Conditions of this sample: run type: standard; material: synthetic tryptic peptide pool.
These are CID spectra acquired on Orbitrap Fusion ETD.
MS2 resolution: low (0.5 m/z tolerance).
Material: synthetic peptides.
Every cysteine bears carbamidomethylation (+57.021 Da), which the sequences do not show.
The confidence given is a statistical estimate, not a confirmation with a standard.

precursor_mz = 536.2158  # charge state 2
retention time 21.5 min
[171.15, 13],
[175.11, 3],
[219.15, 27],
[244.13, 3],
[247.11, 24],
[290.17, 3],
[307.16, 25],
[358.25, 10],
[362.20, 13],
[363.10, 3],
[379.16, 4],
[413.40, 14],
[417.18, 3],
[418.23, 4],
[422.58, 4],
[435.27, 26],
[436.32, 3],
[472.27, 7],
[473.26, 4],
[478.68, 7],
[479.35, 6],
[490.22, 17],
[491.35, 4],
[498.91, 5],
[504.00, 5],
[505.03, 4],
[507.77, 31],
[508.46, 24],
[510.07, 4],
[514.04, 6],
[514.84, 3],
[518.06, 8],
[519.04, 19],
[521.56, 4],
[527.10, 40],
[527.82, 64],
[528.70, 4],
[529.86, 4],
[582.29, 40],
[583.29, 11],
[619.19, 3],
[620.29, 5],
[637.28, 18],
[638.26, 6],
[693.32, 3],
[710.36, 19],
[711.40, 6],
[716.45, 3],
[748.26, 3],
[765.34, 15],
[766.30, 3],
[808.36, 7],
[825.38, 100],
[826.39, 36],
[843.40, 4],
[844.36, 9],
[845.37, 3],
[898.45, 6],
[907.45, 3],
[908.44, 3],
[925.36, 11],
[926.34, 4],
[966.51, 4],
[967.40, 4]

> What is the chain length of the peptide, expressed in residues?
Number of residues: 8.

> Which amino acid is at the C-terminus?
Lysine, written K.

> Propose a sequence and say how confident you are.
* DMDQFQCK [very high]

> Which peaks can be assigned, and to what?
y6 (825.38); y4 (582.29); precursor-H2O++ (527.10); y6 M+1 (826.39); a2 (219.15); y3 (435.27); y2 (307.16); b2 (247.11); y5 (710.36); b5 (637.28); b4 (490.22); b6 (765.34); y6++ (413.40); b3 (362.20); b7 (925.36); y4 M+1 (583.29); y6-NH3 (808.36); b4-H2O (472.27); b5 M+1 (638.26); y5 M+1 (711.40); b5-NH3 (620.29); b4 M+1 (491.35); y3-NH3 (418.23); b7 M+1 (926.34); y2-NH3 (290.17); b6-NH3 (748.26); b5-H2O (619.19); b6 M+1 (766.30); y3-H2O (417.18); y3 M+1 (436.32); b7-H2O (907.45); b3 M+1 (363.10); y5-NH3 (693.32)

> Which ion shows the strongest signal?
mz=825.38; ion=y6; description=the last 6 residues (DQFQCK), charge 1+

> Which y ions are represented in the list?
y2, y3, y4, y5 and y6.